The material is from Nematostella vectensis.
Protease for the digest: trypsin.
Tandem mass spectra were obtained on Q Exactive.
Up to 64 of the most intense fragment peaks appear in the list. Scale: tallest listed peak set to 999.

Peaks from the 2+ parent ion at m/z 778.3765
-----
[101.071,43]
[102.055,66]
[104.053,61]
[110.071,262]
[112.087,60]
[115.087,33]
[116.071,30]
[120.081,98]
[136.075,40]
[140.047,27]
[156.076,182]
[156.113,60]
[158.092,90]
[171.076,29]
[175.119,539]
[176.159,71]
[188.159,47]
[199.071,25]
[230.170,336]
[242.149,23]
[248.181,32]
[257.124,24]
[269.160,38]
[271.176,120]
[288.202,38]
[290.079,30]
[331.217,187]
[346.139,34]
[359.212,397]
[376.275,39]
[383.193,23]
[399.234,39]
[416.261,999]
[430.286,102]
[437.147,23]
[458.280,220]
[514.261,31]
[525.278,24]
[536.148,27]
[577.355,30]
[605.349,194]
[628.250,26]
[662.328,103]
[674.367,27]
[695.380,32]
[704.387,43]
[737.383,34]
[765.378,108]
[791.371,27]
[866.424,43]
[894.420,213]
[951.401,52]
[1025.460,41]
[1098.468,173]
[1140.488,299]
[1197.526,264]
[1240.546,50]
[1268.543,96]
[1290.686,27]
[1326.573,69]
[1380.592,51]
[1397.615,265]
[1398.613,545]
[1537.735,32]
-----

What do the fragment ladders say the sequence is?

The uncharged mass of the precursor at m/z 778.3765 (2+) is 1554.738 Da.

y series, read from the C-terminus, starting from water plus a proton (19.018):
y1 175.119: +156.101 = R
y2 288.202: +113.083 = L/I
y(n) 416.261: +128.059 = a mass that would fit Q, or A + G
y(n) 662.328: +246.067 = a mass that would fit D + M
y(n) 791.371: +129.043 = E
y(n) 951.401: +160.030 = C(+57.02)
y(n) 1098.468: +147.067 = F
Mass difference, last y ion to MH+: 457.28 = a mass that would fit D + L/I, or E + V, after taking off the terminal +229.16

Reading from the N-terminal end, the b series starts at a proton (1.007):
b1 359.212: +358.205 = E with the terminal +229.16
b2 458.280: +99.068 = V
b3 605.349: +147.069 = F
b4 765.378: +160.029 = C(+57.02)
b5 894.420: +129.042 = E
b6 1025.460: +131.040 = M
b7 1140.488: +115.028 = possibly D
b(n) 1268.543: +128.055 = a mass that would fit Q, or A + G
From the last b ion to the whole peptide (MH+ - H2O): 269.19 = a mass that would fit L/I + R

These singly charged ions give only part of the sequence: (tmt)-EVFC(cam)EM[115.028][128.055]LR. Any L could be I.

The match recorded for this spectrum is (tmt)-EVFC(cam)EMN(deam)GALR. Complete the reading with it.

Gap 115.028 -> N(deam) (115.027)
Gap 128.055 -> GA (128.059)
The whole peptide comes to 1554.737 Da, against 1554.738 measured.

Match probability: 99%
Fragment assignments:
416.261 → y4
175.119 → y1
359.212 → b1
230.170 → tag ion
1140.488 → b7
458.280 → b2
894.420 → b5
605.349 → b3
331.217 → a1
1098.468 → y9
271.176 → y2-NH3
765.378 → b4
662.328 → y6
430.286 → a2
120.081 → F immonium
1268.543 → b9
158.092 → y1-NH3
102.055 → E immonium
104.053 → M immonium
112.087 → R-NH3 immonium
951.401 → y8
1240.546 → a9
866.424 → a5
1025.460 → b6
399.234 → y4-NH3
288.202 → y2
737.383 → a4
514.261 → y5-NH3
290.079 → int. C(cam)E
577.355 → a3
791.371 → y7
536.148 → int. C(cam)EMN(deam)
437.147 → int. FC(cam)E
242.149 → int. GAL